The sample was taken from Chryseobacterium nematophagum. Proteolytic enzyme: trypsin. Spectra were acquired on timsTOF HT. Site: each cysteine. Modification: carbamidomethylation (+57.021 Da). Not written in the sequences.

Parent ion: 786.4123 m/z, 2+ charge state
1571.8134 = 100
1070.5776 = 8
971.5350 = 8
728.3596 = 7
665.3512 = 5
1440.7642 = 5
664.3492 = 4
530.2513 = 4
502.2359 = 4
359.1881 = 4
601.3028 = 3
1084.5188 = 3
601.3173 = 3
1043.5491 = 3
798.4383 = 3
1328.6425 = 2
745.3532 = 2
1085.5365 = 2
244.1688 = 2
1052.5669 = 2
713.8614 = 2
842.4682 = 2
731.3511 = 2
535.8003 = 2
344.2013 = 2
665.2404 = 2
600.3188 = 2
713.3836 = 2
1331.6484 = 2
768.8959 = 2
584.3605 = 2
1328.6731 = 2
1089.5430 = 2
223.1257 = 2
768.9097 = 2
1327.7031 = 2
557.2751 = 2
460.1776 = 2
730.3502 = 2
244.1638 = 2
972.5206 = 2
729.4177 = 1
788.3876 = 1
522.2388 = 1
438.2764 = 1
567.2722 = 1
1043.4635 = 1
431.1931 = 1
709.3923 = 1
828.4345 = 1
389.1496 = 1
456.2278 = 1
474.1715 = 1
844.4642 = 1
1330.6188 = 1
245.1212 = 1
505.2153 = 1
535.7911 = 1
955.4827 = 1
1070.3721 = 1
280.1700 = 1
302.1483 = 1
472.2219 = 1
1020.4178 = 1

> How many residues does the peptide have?
The peptide is 15 residues long.

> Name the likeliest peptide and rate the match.
MLGAEVEKLAGNDPK
Confidence: firm
Competing matches: none

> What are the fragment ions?
y2 244.1638, b3 302.1483, y3 359.1881, b5 502.2359, y5 530.2513, y10^2+ 535.7911, y11^2+ 600.3188, b6 601.3028, y13^2+ 664.3492, b7 730.3502, y8 842.4682, b9 971.5350, y10-18 1052.5669, y10 1070.5776, y13 1327.7031, b13 1328.6425, y14 1440.7642

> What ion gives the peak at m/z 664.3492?
At m/z 664.3492 the ion is y13^2+, which denotes the last 13 residues (GAEVEKLAGNDPK), charge 2+.

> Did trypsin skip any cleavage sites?
1, located after K8.

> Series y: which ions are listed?
y2, y3, y5, y8, y10, y11, y13 and y14.

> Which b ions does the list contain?
b3, b5, b6, b7, b9 and b13.